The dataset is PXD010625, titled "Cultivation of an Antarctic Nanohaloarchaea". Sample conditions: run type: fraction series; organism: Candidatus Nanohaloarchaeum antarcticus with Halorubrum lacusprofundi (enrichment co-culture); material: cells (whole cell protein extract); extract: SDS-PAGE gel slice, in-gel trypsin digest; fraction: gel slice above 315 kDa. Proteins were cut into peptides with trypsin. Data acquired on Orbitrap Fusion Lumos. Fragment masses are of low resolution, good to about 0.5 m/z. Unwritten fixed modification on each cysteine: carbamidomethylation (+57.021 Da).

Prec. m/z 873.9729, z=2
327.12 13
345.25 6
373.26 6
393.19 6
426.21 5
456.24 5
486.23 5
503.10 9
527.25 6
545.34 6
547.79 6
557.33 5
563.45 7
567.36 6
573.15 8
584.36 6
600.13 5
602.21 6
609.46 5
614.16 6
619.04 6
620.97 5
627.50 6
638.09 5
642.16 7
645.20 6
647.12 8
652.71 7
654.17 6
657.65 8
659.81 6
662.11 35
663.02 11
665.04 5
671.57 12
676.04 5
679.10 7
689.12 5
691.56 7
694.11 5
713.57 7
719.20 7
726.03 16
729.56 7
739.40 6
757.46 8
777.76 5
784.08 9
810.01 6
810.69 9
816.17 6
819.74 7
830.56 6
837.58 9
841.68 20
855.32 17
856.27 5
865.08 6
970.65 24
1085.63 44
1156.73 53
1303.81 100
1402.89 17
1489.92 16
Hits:
1. TGVSVFADEGLNALVVR, 99%
Theoretical neutral mass: 1745.9312 Da
Mass error: +0.0 ppm
Bonds covered: 10 of 16
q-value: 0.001
Peak labels:
m/z 327.12: b4-H2O
m/z 345.25: b4
m/z 373.26: y3
m/z 557.33: y5
m/z 563.45: a6
m/z 671.57: y6
m/z 841.68: y8
m/z 865.08: parent-H2O(2+)
m/z 970.65: y9
m/z 1085.63: y10
m/z 1156.73: y11
m/z 1303.81: y12
m/z 1402.89: y13
m/z 1489.92: y14